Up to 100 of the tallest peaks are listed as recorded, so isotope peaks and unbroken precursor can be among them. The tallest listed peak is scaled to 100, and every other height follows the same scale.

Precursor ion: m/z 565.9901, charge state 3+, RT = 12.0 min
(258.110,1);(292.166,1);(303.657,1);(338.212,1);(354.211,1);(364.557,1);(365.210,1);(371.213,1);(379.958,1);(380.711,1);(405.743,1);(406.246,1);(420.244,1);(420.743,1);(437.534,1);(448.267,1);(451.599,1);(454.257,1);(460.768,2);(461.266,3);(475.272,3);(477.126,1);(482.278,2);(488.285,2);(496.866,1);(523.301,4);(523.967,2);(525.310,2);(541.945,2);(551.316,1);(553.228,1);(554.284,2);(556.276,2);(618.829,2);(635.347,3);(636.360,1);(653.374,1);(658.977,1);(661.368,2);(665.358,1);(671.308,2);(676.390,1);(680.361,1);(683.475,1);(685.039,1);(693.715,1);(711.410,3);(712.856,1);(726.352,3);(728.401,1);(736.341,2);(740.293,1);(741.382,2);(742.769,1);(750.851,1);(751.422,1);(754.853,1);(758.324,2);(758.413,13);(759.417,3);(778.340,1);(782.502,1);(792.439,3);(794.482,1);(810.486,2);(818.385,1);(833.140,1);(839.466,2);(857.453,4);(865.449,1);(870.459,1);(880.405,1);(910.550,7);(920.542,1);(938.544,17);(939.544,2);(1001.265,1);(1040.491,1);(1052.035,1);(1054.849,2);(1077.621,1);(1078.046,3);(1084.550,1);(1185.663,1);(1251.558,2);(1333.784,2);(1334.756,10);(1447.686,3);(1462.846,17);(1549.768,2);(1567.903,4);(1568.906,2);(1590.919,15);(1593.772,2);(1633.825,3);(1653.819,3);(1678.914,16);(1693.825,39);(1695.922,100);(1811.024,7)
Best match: GAPKRGSGKVPWLKQS (confident, 99%)
Formula: C76H126N24O20
Precursor mass error: -5.6 ppm
Intensity explained: 32%
Backbone bonds with an ion: 10 of 15
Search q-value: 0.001
Protein match: Myelin basic protein (Mbp, P02688)
Residues: 51-66
Species: Rattus norvegicus
Precursor neutral mass: 1694.948 Da
Order not shown by the fragments: G1-A2, P3-K4, R5-G8
Fragment matches: 1462.846 = b14; 938.544 = b10; 1590.919 = b15; 758.413 = y6; 1334.756 = b13; 910.550 = a10; 523.301 = y14+++; 1567.903 = y14; 857.453 = y7; 759.417 = y6 isotope; 461.266 = b10-NH3++; 711.410 = b8; 475.272 = y4; 661.368 = y5; 525.310 = PWLK internal; 839.466 = b9; 460.768 = b10-H2O++; 741.382 = y6-NH3; 939.544 = b10 isotope; 1568.906 = y14 isotope; 653.374 = PWLKQ internal; 371.213 = y6-NH3++; 636.360 = b7-H2O; 420.743 = y7-NH3++; 920.542 = b10-H2O; 354.211 = b4; 420.244 = b9++

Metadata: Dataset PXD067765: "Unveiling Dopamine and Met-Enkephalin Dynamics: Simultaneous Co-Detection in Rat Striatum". Organism: Rattus norvegicus. Sample details: material: striatal slice releasate; extract: C18 microbead capture. The peptides under study were measured in the absence of a protease digestion step. The data come from timsTOF Pro 2.